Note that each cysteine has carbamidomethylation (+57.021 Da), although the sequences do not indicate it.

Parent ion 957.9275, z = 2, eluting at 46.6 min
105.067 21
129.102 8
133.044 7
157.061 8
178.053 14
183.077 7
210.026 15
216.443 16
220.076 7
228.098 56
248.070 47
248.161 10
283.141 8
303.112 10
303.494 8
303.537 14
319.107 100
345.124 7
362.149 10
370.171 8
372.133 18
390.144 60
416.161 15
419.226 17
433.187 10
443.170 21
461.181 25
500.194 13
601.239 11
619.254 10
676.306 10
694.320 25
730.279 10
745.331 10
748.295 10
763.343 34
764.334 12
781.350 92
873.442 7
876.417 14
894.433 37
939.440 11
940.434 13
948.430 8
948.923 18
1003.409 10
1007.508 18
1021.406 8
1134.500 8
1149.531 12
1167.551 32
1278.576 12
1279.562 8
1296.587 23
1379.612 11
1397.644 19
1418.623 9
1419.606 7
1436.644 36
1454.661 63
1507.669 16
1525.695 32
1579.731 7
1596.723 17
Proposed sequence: SCAAAGTECLISGW(diox)GNTK (confidence 0.90)
Mods: dioxidation on W14
Calculated monoisotopic mass: 1913.8248 Da
Share of listed intensity explained: 79%
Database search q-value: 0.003
Source protein: Trypsin (P00761)
Residues: 116-133
Fragment annotation:
mz,ion
248.16,y2 +TK
419.23,y4 +GN
694.32,y6 +GW(diox)
781.35,y7 +S
894.43,y8 +I
1007.51,y9 +L
1167.55,y10 +C
1296.59,y11 +E
1397.64,y12 +T
1454.66,y13 +G
1525.70,y14 +A
763.34,y14(2+)
1596.72,y15 +A
248.07,b2 +SC
319.11,b3 +A
390.14,b4 +A
461.18,b5 +A
619.25,b7 +GT
748.30,b8 +E
1021.41,b10 +CL
1134.50,b11 +I
129.10,y1-18
676.31,y6-18
764.33,y7-17
876.42,y8-18
1149.53,y10-18
1278.58,y11-18
1279.56,y11-17
1379.61,y12-18
1436.64,y13-18
1507.67,y14-18
1579.73,y15-17
372.13,b4-18
443.17,b5-18
500.19,b6-18
601.24,b7-18
730.28,b8-18
1003.41,b10-18
220.08,a2
362.15,a4
433.19,a5
948.92,precursor-18(2+)
303.11,int(CAA)
133.04,imm(C(cam))

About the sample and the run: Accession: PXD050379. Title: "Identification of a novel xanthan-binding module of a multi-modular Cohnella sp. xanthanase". Taxon: Cohnella sp. Conditions of this sample: strain: 56 VKM B-36720; genome: JAZDQE000000000; material: culture supernatant (secretome); extract: in-gel tryptic digest. Proteins were cut into peptides with trypsin. Instrument: Q Exactive HF; fragmentation: HCD.